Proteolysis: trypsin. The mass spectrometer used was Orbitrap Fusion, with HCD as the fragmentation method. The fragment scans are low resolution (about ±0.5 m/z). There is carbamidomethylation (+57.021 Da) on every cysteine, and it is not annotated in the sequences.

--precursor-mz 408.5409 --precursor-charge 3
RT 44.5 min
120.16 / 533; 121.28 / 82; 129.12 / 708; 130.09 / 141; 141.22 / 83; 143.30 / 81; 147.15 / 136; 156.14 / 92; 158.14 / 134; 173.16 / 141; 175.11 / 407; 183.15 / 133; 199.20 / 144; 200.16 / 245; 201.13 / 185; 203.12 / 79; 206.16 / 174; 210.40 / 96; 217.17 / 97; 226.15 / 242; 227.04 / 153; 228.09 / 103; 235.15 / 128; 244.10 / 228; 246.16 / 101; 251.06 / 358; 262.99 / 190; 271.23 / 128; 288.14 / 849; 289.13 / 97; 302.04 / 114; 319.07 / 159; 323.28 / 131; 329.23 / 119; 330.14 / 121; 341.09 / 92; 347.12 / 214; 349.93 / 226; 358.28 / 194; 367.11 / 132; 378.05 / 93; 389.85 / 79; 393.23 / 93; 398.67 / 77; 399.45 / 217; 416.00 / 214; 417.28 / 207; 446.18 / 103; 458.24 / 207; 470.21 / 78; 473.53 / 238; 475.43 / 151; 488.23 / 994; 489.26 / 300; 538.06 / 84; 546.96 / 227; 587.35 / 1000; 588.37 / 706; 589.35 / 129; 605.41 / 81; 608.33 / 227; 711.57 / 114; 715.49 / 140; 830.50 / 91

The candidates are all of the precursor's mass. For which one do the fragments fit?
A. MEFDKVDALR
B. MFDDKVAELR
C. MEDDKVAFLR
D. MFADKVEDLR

The answer is B.

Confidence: very high
Labelled peaks:
  120.16 imm F
  175.11 y1+
  251.06 a2+
  288.14 y2+
  319.07 b5++
  358.28 y6++
  416.00 y7++
  417.28 y3+
  470.21 y4-H2O+
  473.53 y8++
  488.23 y4+
  489.26 y4+ M+1
  546.96 y9++
  587.35 y5+
  715.49 y6+
  830.50 y7+